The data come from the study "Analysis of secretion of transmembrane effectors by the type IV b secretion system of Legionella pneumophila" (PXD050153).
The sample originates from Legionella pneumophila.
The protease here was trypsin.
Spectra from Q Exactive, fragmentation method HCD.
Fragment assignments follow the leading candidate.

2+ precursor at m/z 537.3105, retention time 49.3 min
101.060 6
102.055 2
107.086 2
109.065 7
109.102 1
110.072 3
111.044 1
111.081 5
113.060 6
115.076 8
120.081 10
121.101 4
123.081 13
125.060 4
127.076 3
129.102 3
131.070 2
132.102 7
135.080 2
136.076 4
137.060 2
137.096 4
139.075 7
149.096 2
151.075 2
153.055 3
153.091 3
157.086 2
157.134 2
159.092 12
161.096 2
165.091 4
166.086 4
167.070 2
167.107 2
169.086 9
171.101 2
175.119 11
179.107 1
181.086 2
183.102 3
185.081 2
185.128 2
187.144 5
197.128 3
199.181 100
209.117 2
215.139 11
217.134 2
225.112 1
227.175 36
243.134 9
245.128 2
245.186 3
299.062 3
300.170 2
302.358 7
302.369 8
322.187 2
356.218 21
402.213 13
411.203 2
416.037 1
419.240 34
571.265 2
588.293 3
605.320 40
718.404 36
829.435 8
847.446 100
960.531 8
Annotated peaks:
* 102.055 = Imm-E
* 120.081 = Imm-F
* 159.092 = Imm-W
* 175.119 = y1
* 199.181 = a2
* 215.139 = IE-CO internal
* 217.134 = PF-CO internal
* 227.175 = b2
* 243.134 = IE internal
* 245.128 = PF internal
* 300.170 = IW internal
* 322.187 = y2
* 356.218 = b3
* 402.213 = y3-NH3
* 419.240 = y3
* 588.293 = y4-NH3
* 605.320 = y4
* 718.404 = y5
* 829.435 = y6-H2O
* 847.446 = y6
* 960.531 = y7
Peptide call: LIEIWPFR (confidence 99%)
PTMs: none
Elemental formula: C54H80N12O11
Precursor mass error: -0.5 ppm
Share of listed intensity explained: 72%
Observed mass: 1072.606 Da
Order taken from the database: none